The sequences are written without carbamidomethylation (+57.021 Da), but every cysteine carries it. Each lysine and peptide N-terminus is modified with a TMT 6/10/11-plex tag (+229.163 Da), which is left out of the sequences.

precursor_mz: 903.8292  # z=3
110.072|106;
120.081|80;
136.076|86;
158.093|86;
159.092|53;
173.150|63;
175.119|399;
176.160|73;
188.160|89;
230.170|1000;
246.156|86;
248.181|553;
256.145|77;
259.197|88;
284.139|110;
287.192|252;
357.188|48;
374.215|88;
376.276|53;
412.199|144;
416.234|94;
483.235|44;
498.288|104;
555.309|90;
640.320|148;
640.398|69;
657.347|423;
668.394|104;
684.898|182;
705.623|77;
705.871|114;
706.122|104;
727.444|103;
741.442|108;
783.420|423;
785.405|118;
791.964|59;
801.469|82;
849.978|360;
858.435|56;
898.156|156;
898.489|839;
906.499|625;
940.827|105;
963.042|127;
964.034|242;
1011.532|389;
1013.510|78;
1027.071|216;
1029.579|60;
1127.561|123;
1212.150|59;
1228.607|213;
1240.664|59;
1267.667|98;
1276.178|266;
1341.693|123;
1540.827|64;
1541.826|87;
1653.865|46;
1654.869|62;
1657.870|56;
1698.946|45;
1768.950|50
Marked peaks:
  175.119 y1
  246.156 y2
  374.215 y3
  657.347 y5
  785.405 y6
  898.489 y7
  1013.510 y8
  1127.561 y9
  1228.607 y10
  1341.693 y11
  1698.946 y12
  849.978 y12++
  964.034 y14++
  1212.150 y19++
  287.192 b1
  498.288 b3
  555.309 b4
  668.394 b5
  783.420 b6
  1011.532 b8
  684.898 b9++
  741.442 b10++
  791.964 b11++
  906.499 b13++
  963.042 b14++
  1027.071 b15++
  158.093 y1-NH3
  357.188 y3-NH3
  640.320 y5-NH3
  259.197 a1
  640.398 a5
  898.156 precursor-NH3+++
  256.145 internal PW-CO
  284.139 internal PW
  412.199 internal QPW
  483.235 internal PWQA
  159.092 Imm-W
  230.170 cleaved tag
Peptide call: GPNGLDLDKLTNDIQPWQAR [99%]
Molecular formula: C114[13C]8H195N31[15N]2O36 | Monoisotopic mass: 2708.4652 Da | Precursor error: +0.2 ppm | Observed mass: 2708.466 Da | Residues the ladder does not order: P2-N3, L7-D8, P16-W17

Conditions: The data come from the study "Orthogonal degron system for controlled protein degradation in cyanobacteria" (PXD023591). Sample: Synechococcus elongatus PCC 7942 = FACHB-805. Recorded for this sample: strain: PCC 7942; method: TMT labelling, nanoLC-MS/MS Q Exactive HF-X, HCD DDA; mixed conditions: uninduced, 2 h induced, 4 h induced degron system (3 replicates each). Enzyme: trypsin.